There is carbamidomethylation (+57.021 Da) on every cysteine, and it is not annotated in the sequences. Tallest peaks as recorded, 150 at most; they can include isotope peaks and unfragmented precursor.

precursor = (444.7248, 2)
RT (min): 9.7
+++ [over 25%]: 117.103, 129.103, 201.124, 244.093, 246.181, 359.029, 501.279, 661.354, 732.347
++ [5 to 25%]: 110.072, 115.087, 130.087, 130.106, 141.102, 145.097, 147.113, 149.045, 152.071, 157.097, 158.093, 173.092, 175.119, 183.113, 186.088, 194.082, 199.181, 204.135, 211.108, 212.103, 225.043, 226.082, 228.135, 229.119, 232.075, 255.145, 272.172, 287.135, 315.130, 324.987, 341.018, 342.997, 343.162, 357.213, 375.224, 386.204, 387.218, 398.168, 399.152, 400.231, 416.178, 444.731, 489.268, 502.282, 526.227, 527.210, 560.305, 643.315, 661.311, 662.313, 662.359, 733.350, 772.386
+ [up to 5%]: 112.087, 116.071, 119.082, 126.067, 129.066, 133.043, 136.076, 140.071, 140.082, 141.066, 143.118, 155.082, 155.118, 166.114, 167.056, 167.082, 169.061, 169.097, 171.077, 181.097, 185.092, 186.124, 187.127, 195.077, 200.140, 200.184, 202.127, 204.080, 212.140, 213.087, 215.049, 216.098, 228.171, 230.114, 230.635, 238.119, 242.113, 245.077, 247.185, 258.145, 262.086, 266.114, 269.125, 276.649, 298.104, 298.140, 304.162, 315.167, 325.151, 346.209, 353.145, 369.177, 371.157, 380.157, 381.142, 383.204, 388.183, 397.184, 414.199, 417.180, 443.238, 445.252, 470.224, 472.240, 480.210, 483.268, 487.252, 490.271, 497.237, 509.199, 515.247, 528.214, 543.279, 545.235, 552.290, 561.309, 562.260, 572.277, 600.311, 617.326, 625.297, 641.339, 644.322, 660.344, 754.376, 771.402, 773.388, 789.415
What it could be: {"GVACTQPR": "99%"}
Modified residues: only the fixed ones
Calculated monoisotopic mass: 887.4283 Da
Backbone bonds with an ion: 6 of 7
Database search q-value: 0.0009
Taxon: Mus musculus
Explained peaks: [(129.10, "a2"), (732.35, "y6"), (501.28, "y4"), (175.12, "y1"), (661.31, "y5"), (228.14, "b3"), (157.10, "b2"), (272.17, "y2"), (255.15, "y2-NH3"), (733.35, "y6 13C"), (400.23, "y3"), (502.28, "y4 13C"), (158.09, "y1-NH3"), (130.11, "a2 13C"), (662.31, "y5 13C"), (133.04, "C(cam) immonium"), (112.09, "R-NH3 immonium"), (483.27, "y4-H2O"), (200.14, "a3"), (383.20, "y3-NH3")]

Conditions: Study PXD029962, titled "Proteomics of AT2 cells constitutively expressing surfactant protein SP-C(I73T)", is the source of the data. The sample originates from Mus musculus. Recorded for this sample: strain: C57BL/6J; material: isolated lung alveolar type 2 cells; genotype: wild type (WT/CreERT). Digest: trypsin. Instrument: Q Exactive HF; fragmentation: HCD.